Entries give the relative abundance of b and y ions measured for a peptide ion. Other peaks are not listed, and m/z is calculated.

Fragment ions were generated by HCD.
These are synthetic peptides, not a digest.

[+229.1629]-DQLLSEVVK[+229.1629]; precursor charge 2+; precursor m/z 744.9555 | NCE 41
345.1971 87 b1
376.2757 84 y1
473.2557 100 b2
475.3441 36 y2
574.4125 26 y3
586.3398 77 b3
699.4238 45 b4
703.4551 13 y4
786.4559 33 b5
790.4872 29 y5
903.5712 19 y6
915.4985 63 b6
1014.5669 24 b7
1016.6553 7 y7
1113.6353 8 b8
1144.7139 6 y8

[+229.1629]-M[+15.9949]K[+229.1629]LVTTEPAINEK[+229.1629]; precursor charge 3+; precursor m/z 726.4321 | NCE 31
310.1843 1 y3^2
366.7263 2 y4^2
367.7354 3 b2^2
376.2757 22 y1
377.2056 2 b1
424.2774 9 b3^2
450.7712 44 y6^2
473.8116 25 b4^2
505.3183 17 y2
515.2925 1 y7^2
524.3354 15 b5^2
574.8593 15 b6^2
619.3613 60 y3
639.3806 81 b7^2
687.9070 13 b8^2
723.4255 32 b9^2
732.4453 27 y4
734.4635 3 b2
779.9676 11 b10^2
803.4824 17 y5
836.9890 4 b11^2
847.5475 2 b3
900.5352 100 y6
901.0454 7 y12^2
946.6160 4 b4
1029.5778 10 y7
1047.6637 1 b5
1130.6255 11 y8
1148.7113 2 b6
1231.6731 15 y9
1277.7539 11 b7
1330.7416 3 y10
1443.8257 1 y11

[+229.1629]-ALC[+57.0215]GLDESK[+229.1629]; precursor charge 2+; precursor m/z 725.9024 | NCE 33
301.2073 89 b1
376.2757 25 y1
414.2914 65 b2
463.3078 56 y2
519.2604 2 y7^2
574.3220 47 b3
592.3503 92 y3
631.3435 21 b4
707.3773 36 y4
744.4276 29 b5
820.4614 14 y5
859.4545 100 b6
877.4828 56 y6
988.4971 34 b7
1037.5134 61 y7
1075.5292 16 b8
1150.5975 53 y8

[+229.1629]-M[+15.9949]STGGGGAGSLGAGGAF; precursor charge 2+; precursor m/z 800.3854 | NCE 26
166.0863 41 y1
237.1234 23 y2
351.1663 26 y4
479.2249 48 y6
679.3282 16 b5
736.3624 32 y9
793.3712 30 b7
864.4210 72 y11
921.4297 36 b9
1008.4618 71 b10
1121.5459 100 b11
1178.5673 22 b12
1249.6044 49 b13

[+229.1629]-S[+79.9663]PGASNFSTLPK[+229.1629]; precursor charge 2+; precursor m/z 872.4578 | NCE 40
376.2757 22 y1
397.1686 20 b1
473.3285 100 y2
551.2428 4 b3
586.4125 7 y3
622.2799 3 b4
687.4603 4 y4
921.5607 2 y6
1347.7469 1 y11

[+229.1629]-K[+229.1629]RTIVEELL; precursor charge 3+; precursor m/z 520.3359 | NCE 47
132.1019 54 y1
245.1860 11 y2
294.2177 2 b1^2
372.2682 13 b2^2
422.7921 13 b3^2
479.3341 43 b4^2
528.8683 37 b5^2
587.4281 3 b1
593.3896 100 b6^2
657.9109 30 b7^2
1185.7720 3 b6

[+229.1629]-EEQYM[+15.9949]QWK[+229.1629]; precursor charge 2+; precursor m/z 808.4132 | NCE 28
359.2128 71 b1
376.2757 100 y1
488.2554 79 b2
562.3550 59 y2
616.3140 58 b3
690.4136 36 y3
779.3773 47 b4
837.4490 16 y4
926.4127 11 b5
1000.5123 16 y5
1054.4713 16 b6
1128.5709 12 y6
1240.5505 10 b7
1257.6135 12 y7

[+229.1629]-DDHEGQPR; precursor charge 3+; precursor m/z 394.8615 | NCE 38
175.1190 15 y1
272.1717 24 y2
299.1451 19 b3^2
345.1971 20 b1
362.1803 3 y6^2
363.6664 6 b4^2
392.1772 5 b5^2
400.2303 3 y3
457.2518 57 y4
460.2241 100 b2
586.2944 32 y5
597.2830 12 b3
911.4056 2 b6

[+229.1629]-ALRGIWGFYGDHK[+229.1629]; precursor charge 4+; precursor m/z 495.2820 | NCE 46
257.1710 31 y2^2
285.6999 7 b3^2
301.2073 13 b1
314.2106 6 b4^2
314.6844 6 y3^2
343.1952 6 y4^2
370.7527 3 b5^2
376.2757 100 y1
414.2914 9 b2
424.7268 4 y5^2
463.7923 7 b6^2
492.3030 39 b7^2
513.3347 27 y2
565.8372 12 b8^2
570.3925 1 b3
628.3616 3 y3
647.3689 2 b9^2
675.8796 5 b10^2
685.3831 8 y4
733.3931 8 b11^2
740.4980 1 b5
848.4464 2 y5
983.5988 7 b7
1130.6672 2 b8

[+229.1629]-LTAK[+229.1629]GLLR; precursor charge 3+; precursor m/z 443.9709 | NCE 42
175.1190 100 y1
288.2030 6 y2
343.2543 21 b1
401.2871 2 y3
408.2869 3 y5^2
436.8021 20 b4^2
443.8054 7 y6^2
444.3019 49 b2
458.3085 11 y4
465.3128 73 b5^2
494.3293 19 y7^2
515.3391 8 b3
521.8549 29 b6^2
886.6036 3 y6

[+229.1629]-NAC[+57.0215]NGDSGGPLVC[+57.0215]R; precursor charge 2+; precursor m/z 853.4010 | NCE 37
175.1190 34 y1
335.1496 13 y2
344.2131 39 b1
415.2502 19 b2
434.2180 6 y3
575.2809 16 b3
644.3549 7 y5
689.3239 9 b4
701.3763 7 y6
746.3453 5 b5
758.3978 9 y7
845.4298 100 y8
861.3723 41 b6
948.4042 6 b7
960.4567 5 y9
1005.4257 11 b8
1017.4782 11 y10
1062.4471 40 b9
1131.5211 10 y11
1159.5000 3 b10
1272.5840 10 b11
1291.5518 12 y12
1362.5889 14 y13
1371.6525 4 b12
1531.6831 8 b13

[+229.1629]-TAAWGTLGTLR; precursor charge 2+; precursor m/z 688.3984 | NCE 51
175.1190 96 y1
288.2030 13 y2
331.2179 83 b1
389.2507 3 y3
402.2550 100 b2
446.2722 6 y4
473.2921 95 b3
559.3562 8 y5
659.3714 20 b4
716.3929 34 b5
817.4406 9 b6
903.5047 2 y8
930.5247 1 b7

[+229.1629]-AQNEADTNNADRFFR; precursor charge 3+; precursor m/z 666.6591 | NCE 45
175.1190 99 y1
301.2073 82 b1
313.1821 41 y4^2
322.1874 30 y2
406.2141 6 y6^2
429.2659 90 b2
463.2356 5 y7^2
469.2558 59 y3
520.2570 5 y8^2
543.3088 100 b3
570.7809 32 y9^2
625.3569 14 y4
628.2944 3 y10^2
663.8129 3 y11^2
672.3514 71 b4
740.3839 2 y5
743.3885 22 b5
765.3607 2 b12^2
785.3557 3 y13^2
849.3849 5 y14^2
858.4155 46 b6
959.4631 4 b7
1073.5061 5 b8

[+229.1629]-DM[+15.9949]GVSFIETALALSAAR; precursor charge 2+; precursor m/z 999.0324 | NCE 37
175.1190 56 y1
246.1561 11 y2
345.1971 100 b1
404.2252 17 y4
492.2325 11 b2
517.3093 11 y5
549.2540 11 b3
588.3464 17 y6
648.3224 11 b4
701.4304 11 y7
735.3544 11 b5
772.4676 28 y8
873.5153 44 y9
882.4229 28 b6
1002.5579 33 y10
1115.6418 28 y11
1124.5496 6 b8
1262.7103 28 y12
1349.7423 44 y13
1505.8323 17 y15